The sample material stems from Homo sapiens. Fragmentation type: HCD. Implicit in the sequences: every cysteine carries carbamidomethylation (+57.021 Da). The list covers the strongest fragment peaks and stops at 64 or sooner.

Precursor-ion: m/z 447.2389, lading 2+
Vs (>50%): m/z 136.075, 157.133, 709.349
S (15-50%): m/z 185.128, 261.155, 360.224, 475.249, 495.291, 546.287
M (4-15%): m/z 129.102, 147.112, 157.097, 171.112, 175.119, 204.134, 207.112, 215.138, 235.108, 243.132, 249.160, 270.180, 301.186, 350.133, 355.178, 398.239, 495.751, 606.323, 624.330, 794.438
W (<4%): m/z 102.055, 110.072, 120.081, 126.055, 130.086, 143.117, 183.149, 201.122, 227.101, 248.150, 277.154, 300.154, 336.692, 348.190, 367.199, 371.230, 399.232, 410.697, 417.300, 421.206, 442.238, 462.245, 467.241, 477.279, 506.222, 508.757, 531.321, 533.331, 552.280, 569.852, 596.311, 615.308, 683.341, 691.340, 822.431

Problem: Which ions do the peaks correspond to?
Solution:
147.112	y1 +K
204.134	y2 +G
261.155	y3 +G
360.224	y4 +V
475.249	y5 +D
546.287	y6 +A
709.349	y7 +Y
355.178	y7^2
822.431	y8 +L
185.128	b2 +AL
348.190	b3 +Y
129.102	y1-H2O
130.086	y1-NH3
691.340	y7-H2O
615.308	b6-H2O
157.133	a2
207.112	int(YA-CO)
235.108	int(YA)
249.160	int(LY-CO)
277.154	int(LY)
350.133	int(YAD)
136.075	Imm-Y

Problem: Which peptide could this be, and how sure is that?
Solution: ALYADVGGK
Confidence: confident, 99%
Looks chimeric with: VGLEPPPGK, charge 2, m/z 447.26; its peaks: b2 157.097, b3 270.180, y3 301.186, y4 398.239, y5 495.291, y6 624.330, y8 794.438